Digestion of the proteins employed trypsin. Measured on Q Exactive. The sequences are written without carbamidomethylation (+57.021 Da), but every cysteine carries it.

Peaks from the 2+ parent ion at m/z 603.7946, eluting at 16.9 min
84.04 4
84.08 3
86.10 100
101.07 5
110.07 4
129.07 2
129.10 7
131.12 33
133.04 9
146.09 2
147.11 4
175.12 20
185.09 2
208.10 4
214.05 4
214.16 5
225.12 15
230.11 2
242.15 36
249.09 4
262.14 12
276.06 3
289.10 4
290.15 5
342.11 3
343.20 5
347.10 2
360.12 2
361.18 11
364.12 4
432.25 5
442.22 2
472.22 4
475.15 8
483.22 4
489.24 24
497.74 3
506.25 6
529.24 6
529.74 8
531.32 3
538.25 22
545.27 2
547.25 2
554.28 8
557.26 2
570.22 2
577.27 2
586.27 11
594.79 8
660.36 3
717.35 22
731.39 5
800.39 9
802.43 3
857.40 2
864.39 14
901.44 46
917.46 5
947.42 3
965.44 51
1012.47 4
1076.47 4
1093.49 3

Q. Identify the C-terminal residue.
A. R (arginine).

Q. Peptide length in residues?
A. Length: 10 residues.

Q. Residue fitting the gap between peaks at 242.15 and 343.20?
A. The separation is 101.05, consistent with threonine (T) at residue mass 101.05.

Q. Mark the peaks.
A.
ion	m/z
y1 +R	175.12
y2 +D	290.15
y4 +QA	489.24
y6 +DI	717.35
y7 +M[Oxidation]	864.39
y8 +T	965.44
y8++	483.22
y9 +Q	1093.49
y9++	547.25
b2 +IQ	242.15
b3 +T	343.20
y7-CH4SO	800.39
y8-CH4SO	901.44
y8-H2O	947.42
y9-NH3	1076.47
y9-H2O++	538.25
b2-NH3	225.12
b4-H2O	472.22
a2	214.16
precursor-H2O++	594.79
int QT	230.11
int TM[Oxidation]	249.09
int TM[Oxidation]D	364.12
Imm-Q-NH3	84.04
Imm-L/I	86.10
Imm-Q	101.07

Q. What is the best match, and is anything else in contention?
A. IQTM[Oxidation]DIQADR (99%)